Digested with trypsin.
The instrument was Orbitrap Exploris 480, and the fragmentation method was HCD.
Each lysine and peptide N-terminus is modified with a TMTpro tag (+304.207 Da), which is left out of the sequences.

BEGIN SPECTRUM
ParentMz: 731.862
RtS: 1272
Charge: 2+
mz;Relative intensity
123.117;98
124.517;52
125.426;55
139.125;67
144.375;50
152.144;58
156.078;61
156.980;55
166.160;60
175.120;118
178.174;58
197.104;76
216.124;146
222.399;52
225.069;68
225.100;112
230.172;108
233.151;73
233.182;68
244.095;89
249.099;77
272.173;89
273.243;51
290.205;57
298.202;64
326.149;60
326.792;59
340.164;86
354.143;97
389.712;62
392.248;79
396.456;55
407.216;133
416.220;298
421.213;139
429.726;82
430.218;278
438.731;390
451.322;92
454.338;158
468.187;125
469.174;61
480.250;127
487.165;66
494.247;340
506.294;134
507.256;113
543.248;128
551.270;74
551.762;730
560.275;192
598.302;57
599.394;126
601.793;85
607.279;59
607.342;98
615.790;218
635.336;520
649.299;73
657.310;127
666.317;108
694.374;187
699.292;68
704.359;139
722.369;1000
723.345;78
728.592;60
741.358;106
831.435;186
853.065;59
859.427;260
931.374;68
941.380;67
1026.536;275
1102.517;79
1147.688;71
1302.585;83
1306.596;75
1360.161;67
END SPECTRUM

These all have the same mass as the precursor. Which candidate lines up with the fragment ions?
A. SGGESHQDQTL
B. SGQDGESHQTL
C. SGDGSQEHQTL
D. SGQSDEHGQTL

A - SGGESHQDQTL. Matching b and y ions: 13 for A, 6 for B, 6 for C and 6 for D.

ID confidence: very strong
Annotation: 197.10: int(SH-CO); 225.10: int(SH); 233.15: y2; 244.10: int(QD); 354.14: int(ESH); 392.25: b1; 421.21: b6-H2O^2; 430.22: b6^2; 468.19: int(SHQD); 494.25: b7^2; 506.29: b3; 543.25: b8-NH3^2; 551.76: b8^2; 607.28: b9-NH3^2; 607.34: a4; 615.79: b9^2; 635.34: b4; 657.31: b10-H2O^2; 666.32: b10^2; 694.37: a5; 704.36: b5-H2O; 722.37: b5; 723.35: precursor-NH3^2; 741.36: y6; 831.44: a6; 859.43: b6; 1102.52: b8